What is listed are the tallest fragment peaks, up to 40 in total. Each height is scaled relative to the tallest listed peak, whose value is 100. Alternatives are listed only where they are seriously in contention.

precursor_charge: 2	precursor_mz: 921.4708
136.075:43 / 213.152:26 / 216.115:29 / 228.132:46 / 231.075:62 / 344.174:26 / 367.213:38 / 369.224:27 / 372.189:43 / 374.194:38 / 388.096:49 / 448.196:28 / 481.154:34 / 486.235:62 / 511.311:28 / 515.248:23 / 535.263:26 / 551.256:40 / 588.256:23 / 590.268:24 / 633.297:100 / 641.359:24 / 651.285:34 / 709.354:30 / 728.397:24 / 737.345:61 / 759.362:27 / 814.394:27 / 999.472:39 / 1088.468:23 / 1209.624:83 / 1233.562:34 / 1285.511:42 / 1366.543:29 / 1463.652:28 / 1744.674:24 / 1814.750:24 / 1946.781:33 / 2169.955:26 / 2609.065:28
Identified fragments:
136.08: immonium Y
372.19: b_3
486.24: b_4
551.26: y_5
633.30: b_5
737.35: y_6
999.47: y_8
1209.62: y_10
Sequences that fit:
1. [Gln->pyro-Glu]-QFINFPIYVWSSKTE (90%)
Modified residues: cyclisation to pyroglutamate on the N-terminus | Elemental formula: C90H124N18O24 | Monoisotopic mass: 1840.9036 Da | Precursor error: +12.7 ppm | Explained intensity: 32% | Cleavages seen: 6 of 14 | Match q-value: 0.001 | Protein match: Endoplasmin (HSP90B1, P14625) | Protein positions: 273-287 | Measured neutral mass: 1840.927 Da | Order not fixed by the main ion series: Q1-I3, P6-I7, Y8-V9, S11-E15

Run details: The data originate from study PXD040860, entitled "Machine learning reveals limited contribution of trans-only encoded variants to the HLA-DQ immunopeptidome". Origin (species): Homo sapiens. Experimental condition: run type: fraction series; strain: IHW09013; material: HLA-homozygous B lymphoblastoid cells; medium: RPMI with 15% fetal bovine serum and sodium pyruvate; extract: HLA-DQ-bound peptides (SPVL3 antibody affinity eluate); fraction: RP-HPLC fraction 26. Take into account that no protease digestion was applied to these peptides. Run on TripleTOF 5600.